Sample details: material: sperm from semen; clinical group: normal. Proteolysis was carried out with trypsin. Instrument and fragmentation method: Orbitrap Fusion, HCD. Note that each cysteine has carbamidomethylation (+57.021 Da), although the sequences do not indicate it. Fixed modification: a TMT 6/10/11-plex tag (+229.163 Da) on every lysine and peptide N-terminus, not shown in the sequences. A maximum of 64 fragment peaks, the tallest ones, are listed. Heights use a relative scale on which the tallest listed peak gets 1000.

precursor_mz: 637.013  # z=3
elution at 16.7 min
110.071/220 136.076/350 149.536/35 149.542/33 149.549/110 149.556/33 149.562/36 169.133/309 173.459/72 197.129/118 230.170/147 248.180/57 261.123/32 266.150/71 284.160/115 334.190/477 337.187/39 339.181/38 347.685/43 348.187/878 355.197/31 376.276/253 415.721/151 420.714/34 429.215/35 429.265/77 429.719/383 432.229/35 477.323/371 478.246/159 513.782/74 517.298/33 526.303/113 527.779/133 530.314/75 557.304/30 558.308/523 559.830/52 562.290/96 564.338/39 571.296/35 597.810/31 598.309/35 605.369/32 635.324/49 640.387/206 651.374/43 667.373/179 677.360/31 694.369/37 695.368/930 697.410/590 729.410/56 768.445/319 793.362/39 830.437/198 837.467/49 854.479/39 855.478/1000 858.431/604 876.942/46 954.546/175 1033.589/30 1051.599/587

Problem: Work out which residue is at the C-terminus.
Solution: Lysine (K)

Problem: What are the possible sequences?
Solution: AQEHYPVSAGYTK
Assignment confidence: very strong

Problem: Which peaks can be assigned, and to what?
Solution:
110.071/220[H immonium] 136.076/350[Y immonium] 149.536/35[unassigned] 149.542/33[unassigned] 149.549/110[unassigned] 149.556/33[unassigned] 149.562/36[unassigned] 169.133/309[PV-CO internal] 173.459/72[unassigned] 197.129/118[PV internal] 230.170/147[intact tag] 248.180/57[unassigned] 261.123/32[YP internal] 266.150/71[PVS-H2O internal] 284.160/115[PVS internal] 334.190/477[unassigned] 337.187/39[unassigned] 339.181/38[b4-H2O++] 347.685/43[unassigned] 348.187/878[b4++] 355.197/31[PVSA internal] 376.276/253[y1] 415.721/151[unassigned] 420.714/34[b5-H2O++] 429.215/35[unassigned] 429.265/77[b2] 429.719/383[b5++] 432.229/35[unassigned] 477.323/371[y2] 478.246/159[b6++] 513.782/74[unassigned] 517.298/33[y8-H2O++] 526.303/113[y8++] 527.779/133[b7++] 530.314/75[a3] 557.304/30[unassigned] 558.308/523[b3] 559.830/52[unassigned] 562.290/96[b8-H2O++] 564.338/39[unassigned] 571.296/35[b8++] 597.810/31[b9-H2O++] 598.309/35[b9-H2O++ 13C] 605.369/32[unassigned] 635.324/49[b10++] 640.387/206[y3] 651.374/43[unassigned] 667.373/179[a4] 677.360/31[b4-H2O] 694.369/37[unassigned] 695.368/930[b4] 697.410/590[y4] 729.410/56[unassigned] 768.445/319[y5] 793.362/39[unassigned] 830.437/198[a5] 837.467/49[y6-H2O] 854.479/39[unassigned] 855.478/1000[y6] 858.431/604[b5] 876.942/46[unassigned] 954.546/175[y7] 1033.589/30[y8-H2O] 1051.599/587[y8]

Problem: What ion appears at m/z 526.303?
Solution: Ion y8++ is the peak at m/z 526.303: the last 8 residues (PVSAGYTK), charge 2+.

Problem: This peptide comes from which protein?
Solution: Lipoprotein lipase (LPL, P06858), residues 117 to 129.

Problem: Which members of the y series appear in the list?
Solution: y1, y2, y3, y4, y5, y6, y7 and y8.